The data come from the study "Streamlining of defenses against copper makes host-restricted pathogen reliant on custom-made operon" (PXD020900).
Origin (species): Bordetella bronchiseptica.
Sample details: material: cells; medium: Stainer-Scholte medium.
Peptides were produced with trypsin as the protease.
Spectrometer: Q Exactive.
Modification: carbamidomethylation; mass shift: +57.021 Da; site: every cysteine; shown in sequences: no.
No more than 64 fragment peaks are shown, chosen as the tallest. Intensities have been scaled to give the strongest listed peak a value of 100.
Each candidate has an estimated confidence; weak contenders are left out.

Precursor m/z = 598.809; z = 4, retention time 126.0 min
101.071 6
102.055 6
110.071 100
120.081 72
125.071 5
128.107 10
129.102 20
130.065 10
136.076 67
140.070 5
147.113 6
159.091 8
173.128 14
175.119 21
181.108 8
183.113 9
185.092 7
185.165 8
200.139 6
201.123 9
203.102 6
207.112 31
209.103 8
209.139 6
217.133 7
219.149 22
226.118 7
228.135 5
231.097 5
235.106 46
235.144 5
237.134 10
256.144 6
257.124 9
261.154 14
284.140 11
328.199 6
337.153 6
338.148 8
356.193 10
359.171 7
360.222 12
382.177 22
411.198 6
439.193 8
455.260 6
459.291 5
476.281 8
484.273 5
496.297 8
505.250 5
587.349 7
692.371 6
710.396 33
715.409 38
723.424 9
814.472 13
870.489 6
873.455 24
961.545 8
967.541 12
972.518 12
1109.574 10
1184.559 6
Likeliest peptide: VTEAHPWVTYVHVYPHTTVR
Conf.: 90%
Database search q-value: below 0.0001
Source protein: 8-oxo-dGTP diphosphatase (L490_4251, A0ABR4RJP6)
Taxon: Bordetella bronchiseptica
Residues whose order the peaks leave open: V1-T2, E3-W7, V8-Y10, P15-H16, T17-V19
Labelled peaks:
102.055 immonium E
110.071 immonium H
136.076 immonium Y
159.091 immonium W
173.128 a2
175.119 y1
183.113 b2-H2O
201.123 b2
411.198 b7^2+
439.193 internal TEAH
476.281 y4
692.371 y6-H2O
710.396 y6
873.455 y7
972.518 y8
1109.574 y9
1184.559 b10
Probably mixed in: YAFVGAGAVVNK (2+), giving y1 147.113, b2 235.106, y2 261.154, y3 360.222, b3 382.177, y4 459.291, y6 587.349, y8 715.409, y9 814.472, y10 961.545